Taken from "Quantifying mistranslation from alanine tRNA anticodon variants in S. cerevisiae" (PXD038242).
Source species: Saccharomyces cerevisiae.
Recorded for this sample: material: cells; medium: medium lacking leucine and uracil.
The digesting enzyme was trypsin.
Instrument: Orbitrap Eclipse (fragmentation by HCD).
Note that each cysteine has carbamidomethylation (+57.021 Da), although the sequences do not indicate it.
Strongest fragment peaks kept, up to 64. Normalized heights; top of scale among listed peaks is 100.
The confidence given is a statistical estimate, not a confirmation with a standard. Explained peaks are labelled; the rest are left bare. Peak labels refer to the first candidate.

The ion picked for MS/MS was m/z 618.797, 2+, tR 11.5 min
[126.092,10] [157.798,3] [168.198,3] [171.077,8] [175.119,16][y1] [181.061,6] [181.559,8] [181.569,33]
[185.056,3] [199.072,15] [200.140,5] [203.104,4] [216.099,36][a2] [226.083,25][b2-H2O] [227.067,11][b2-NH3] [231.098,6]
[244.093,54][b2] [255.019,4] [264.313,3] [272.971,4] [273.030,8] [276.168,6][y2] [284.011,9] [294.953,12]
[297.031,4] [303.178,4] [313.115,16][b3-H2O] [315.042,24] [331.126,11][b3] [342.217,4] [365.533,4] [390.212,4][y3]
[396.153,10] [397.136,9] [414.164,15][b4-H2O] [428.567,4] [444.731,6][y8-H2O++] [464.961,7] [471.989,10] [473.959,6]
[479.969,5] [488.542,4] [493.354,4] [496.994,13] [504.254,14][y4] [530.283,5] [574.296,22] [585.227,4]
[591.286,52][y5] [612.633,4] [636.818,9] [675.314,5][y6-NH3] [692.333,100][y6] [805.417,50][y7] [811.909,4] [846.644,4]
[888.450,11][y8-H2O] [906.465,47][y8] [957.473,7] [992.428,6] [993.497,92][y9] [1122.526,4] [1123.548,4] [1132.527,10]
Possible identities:
#1 NESTLTSNNTR | 0.99
Monoisotopic mass: 1235.5742 Da
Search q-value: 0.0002
Protein match: Phosphatidylinositol 4-kinase PIK1 (PIK1, P39104)
Location: 568-578
Species: Saccharomyces cerevisiae
Observed mass: 1235.579 Da
Residues the ladder does not order: N1-E2